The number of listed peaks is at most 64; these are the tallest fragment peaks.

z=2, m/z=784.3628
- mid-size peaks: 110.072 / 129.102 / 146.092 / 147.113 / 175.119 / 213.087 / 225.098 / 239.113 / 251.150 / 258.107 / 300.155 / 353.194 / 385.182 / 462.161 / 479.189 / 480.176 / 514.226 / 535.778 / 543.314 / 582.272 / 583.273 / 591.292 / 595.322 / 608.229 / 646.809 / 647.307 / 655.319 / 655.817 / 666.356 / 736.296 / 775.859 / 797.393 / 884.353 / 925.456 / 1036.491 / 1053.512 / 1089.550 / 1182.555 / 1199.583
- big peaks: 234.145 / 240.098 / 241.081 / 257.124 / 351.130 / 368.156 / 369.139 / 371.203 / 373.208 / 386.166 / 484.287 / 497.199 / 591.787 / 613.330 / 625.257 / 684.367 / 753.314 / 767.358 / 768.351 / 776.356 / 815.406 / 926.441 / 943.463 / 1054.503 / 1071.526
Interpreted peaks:
147.113	y1
234.145	y2
371.203	y3
484.287	y4
613.330	y5
684.367	y6
815.406	y7
943.463	y8
1071.526	y9
1199.583	y10
241.081	b2
369.139	b3
497.199	b4
625.257	b5
753.314	b6
884.353	b7
129.102	y1-H2O
353.194	y3-H2O
595.322	y5-H2O
666.356	y6-H2O
797.393	y7-H2O
925.456	y8-H2O
926.441	y8-NH3
1053.512	y9-H2O
1054.503	y9-NH3
1182.555	y10-NH3
591.292	y10-H2O²⁺
591.787	y10-NH3²⁺
655.319	y11-H2O²⁺
655.817	y11-NH3²⁺
351.130	b3-H2O
479.189	b4-H2O
480.176	b4-NH3
608.229	b5-NH3
213.087	a2
225.098	internal HS
240.098	internal EQ-H2O
251.150	internal LH
257.124	internal QQ
258.107	internal EQ
368.156	internal EQQ-H2O
385.182	internal QQQ
386.166	internal EQQ
514.226	internal EQQQ
110.072	imm H
Putative IDs:
#1 [Gln->pyro-Glu]-QEQQQQMAELHSK - 99%
Formula: C64H102N20O24S | Matched intensity: 80% | Bond coverage: 11 of 12 | Organism: Homo sapiens | Observed mass: 1566.711 Da | Order not shown by the fragments: Q1-E2

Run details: Species of origin: Homo sapiens. Conditions of this sample: run type: fraction series; strain: Hep3B; material: cells; health: hepatocellular carcinoma; method: Q Exactive, data-dependent LC-MS/MS; fraction: fraction 18. Peptides were fragmented with HCD.